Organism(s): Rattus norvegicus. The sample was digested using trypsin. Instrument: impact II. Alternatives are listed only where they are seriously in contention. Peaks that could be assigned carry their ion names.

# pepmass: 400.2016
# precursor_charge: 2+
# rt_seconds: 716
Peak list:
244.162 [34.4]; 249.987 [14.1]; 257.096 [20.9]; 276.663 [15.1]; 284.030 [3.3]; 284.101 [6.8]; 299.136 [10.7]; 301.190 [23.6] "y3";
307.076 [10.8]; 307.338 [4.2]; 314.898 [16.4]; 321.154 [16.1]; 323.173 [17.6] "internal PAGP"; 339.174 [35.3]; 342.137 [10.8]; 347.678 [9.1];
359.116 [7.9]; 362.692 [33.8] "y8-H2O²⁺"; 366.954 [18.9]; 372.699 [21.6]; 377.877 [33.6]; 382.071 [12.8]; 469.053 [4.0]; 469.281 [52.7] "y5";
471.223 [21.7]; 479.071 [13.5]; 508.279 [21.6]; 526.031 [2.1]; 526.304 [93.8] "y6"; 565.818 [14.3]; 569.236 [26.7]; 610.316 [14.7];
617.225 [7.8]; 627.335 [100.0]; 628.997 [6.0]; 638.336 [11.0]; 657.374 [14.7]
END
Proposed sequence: GDTGPAGPK
Certainty: confident
Modifications: none
Formula: C33H54N10O13
Explained intensity: 28%
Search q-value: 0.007
From protein: Collagen alpha-1(I) chain (Col1a1, P02454)
Organism: Rattus norvegicus
Measured neutral mass: 798.389 Da
Order taken from the database: G1-T3, P5-A6, G7-K9